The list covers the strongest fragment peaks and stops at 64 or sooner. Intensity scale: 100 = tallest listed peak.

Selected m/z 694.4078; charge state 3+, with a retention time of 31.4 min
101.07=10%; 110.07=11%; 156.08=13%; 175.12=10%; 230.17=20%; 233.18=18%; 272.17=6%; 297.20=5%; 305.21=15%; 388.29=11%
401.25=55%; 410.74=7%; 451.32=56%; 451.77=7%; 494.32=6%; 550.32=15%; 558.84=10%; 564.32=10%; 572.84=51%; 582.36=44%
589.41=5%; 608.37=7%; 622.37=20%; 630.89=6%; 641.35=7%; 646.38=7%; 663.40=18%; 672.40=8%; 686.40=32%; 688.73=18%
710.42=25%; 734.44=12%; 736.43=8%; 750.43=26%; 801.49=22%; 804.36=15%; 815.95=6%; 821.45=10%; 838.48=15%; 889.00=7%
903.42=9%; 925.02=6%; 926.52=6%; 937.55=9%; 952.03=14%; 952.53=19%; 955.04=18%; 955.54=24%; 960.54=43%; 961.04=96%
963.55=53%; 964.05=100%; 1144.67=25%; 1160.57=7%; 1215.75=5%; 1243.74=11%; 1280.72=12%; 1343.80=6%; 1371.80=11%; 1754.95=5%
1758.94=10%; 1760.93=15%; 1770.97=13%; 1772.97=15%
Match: RK(tmtpro)PDTIEVQQMK(tmtpro) (99%)
Modifications: a TMTpro tag on K2 and a TMTpro tag on K12; Calculated monoisotopic mass: 2080.1960 Da; Precursor error: +2.7 ppm; Precursor neutral mass: 2080.202 Da
Identified fragments: y1 = 451.32 | y2 = 582.36 | y3 = 710.42 | y4 = 838.48 | y5 = 937.55 | y8 = 1280.72 | b2 = 589.41 | b4 = 801.49 | b4++ = 401.25 | b5++ = 451.77 | b7 = 1144.67 | b7++ = 572.84 | b8 = 1243.74 | b8++ = 622.37 | b9 = 1371.80 | b9++ = 686.40 | b10++ = 750.43 | b11++ = 815.95 | y4-NH3 = 821.45 | b7-NH3++ = 564.32 | a8 = 1215.75 | a9 = 1343.80 | precursor-NH3+++ = 688.73 | Q immonium = 101.07 | tag ion = 305.21

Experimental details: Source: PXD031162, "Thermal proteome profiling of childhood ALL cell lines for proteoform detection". Sample from Homo sapiens. Sample details: material: cells; health: childhood B cell precursor acute lymphoblastic leukemia; extract: soluble protein after heat treatment; fraction: 55. The digestion used trypsin. Instrument: Q Exactive HF; fragmentation: HCD.